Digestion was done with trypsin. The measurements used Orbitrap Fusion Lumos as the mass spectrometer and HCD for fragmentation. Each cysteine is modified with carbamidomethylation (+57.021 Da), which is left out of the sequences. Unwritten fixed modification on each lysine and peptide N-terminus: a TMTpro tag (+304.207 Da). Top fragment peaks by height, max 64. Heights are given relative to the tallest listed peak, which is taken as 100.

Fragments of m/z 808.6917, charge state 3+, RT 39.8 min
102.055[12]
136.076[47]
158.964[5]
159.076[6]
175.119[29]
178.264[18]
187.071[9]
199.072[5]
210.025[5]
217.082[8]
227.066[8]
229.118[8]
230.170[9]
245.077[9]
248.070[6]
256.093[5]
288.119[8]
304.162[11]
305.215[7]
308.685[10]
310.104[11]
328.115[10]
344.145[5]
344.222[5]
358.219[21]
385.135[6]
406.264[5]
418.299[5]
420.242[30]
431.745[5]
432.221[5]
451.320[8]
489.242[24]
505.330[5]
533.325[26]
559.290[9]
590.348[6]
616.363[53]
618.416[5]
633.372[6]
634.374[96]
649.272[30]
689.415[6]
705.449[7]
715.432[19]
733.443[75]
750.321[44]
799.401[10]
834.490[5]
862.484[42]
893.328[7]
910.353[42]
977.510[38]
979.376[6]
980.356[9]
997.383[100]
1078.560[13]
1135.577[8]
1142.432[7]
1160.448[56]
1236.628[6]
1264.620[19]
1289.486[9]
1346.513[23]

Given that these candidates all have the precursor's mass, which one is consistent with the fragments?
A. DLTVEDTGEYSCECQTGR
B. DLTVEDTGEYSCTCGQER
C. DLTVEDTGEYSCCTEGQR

Choose B, DLTVEDTGEYSCTCGQER.

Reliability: near certain
Assigned peaks:
y1 175.119
y2 304.162
y3 432.221
y4 489.242
y5 649.272
y6 750.321
y7 910.353
y8 997.383
y9 1160.448
y10 1289.486
y11 1346.513
b1 420.242
b2 533.325
b3 634.374
b4 733.443
b5 862.484
b6 977.510
b7 1078.560
b8 1135.577
b9 1264.620
y7-NH3 893.328
y8-H2O 979.376
y8-NH3 980.356
y9-H2O 1142.432
b3-H2O 616.363
b4-H2O 715.432
a2 505.330
a4 705.449
a5 834.490
a9 1236.628
internal TG 159.076
internal GE 187.071
internal DT-H2O 199.072
internal DT 217.082
internal ED-H2O 227.066
internal VE 229.118
internal ED 245.077
internal SC 248.070
internal TGE 288.119
internal VED 344.145
imm(E) 102.055
imm(Y) 136.076
intact tag 305.215